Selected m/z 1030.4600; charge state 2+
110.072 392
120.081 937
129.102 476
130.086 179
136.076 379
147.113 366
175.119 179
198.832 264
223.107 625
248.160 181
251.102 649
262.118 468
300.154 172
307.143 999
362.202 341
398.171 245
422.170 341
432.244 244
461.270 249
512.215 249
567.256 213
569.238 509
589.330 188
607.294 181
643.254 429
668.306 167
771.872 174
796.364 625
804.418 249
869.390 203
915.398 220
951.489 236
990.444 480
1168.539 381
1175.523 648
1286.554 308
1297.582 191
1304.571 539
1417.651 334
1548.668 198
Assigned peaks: y1 147.113, y2 307.143, y3 422.170, y4 569.238, y5 668.306, y7 796.364, y9 990.444, y11 1175.523, y12 1304.571, y13 1417.651, b2 251.102, b3 398.171, b4 512.215, b5 643.254, y1-H2O 129.102, y1-NH3 130.086, y12-H2O 1286.554, a2 223.107, int FN 262.118, int IEG 300.154, imm H 110.072, imm F 120.081, imm Y 136.076
Rank 1: SYFNMIEGQGHGAVFDC(+57.02)K 90%
Elemental formula: C90H130N24O28S2 | Calculated mass: 2058.8928 Da | Precursor mass error: +6.1 ppm | Bonds covered: 13 of 17 | Source protein: PH-interacting protein (PHIP, Q8WWQ0) | Protein positions: 504-521 | Taxon: Homo sapiens | Observed mass: 2058.905 Da | Order not shown by the fragments: S1-Y2, G8-Q9, G10-H11, G12-A13

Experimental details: The sample was prepared from Homo sapiens. Enzymatic digestion was performed using trypsin. The peptide ions were fragmented by HCD.